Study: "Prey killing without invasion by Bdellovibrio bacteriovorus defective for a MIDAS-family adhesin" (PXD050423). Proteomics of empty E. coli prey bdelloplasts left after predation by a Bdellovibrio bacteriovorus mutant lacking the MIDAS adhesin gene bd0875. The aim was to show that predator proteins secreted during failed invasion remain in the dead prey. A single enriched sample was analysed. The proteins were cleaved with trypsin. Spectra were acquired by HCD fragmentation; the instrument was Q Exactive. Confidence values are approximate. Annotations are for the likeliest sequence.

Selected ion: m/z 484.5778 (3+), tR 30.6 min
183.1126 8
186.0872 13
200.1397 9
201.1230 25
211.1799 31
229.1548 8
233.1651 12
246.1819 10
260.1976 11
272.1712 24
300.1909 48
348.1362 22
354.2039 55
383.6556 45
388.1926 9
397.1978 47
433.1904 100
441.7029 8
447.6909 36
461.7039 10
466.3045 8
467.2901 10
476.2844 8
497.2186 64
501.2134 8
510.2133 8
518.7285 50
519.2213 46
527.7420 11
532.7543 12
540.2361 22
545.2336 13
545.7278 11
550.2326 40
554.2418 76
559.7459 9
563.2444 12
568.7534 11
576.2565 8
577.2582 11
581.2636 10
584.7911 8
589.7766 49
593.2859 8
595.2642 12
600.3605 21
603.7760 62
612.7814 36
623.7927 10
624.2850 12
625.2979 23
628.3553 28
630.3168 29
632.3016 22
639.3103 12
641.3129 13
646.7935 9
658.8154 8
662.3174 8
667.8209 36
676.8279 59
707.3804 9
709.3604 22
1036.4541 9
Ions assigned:
246.1819 → y2 +VK
527.7420 → y10++
641.3129 → y12++ +NL
676.8279 → y13++ +A
229.1548 → y2-NH3
1036.4541 → y10-H2O
632.3016 → y12-H2O++
667.8209 → y13-H2O++
Suggested sequence: VANLGSLGDQVNVK with a calcium ion in place of two protons (+37.947 Da); the site is not settled
How sure: 0.35
Competing matches: anything else, 0.65
Measured neutral mass: 1450.712 Da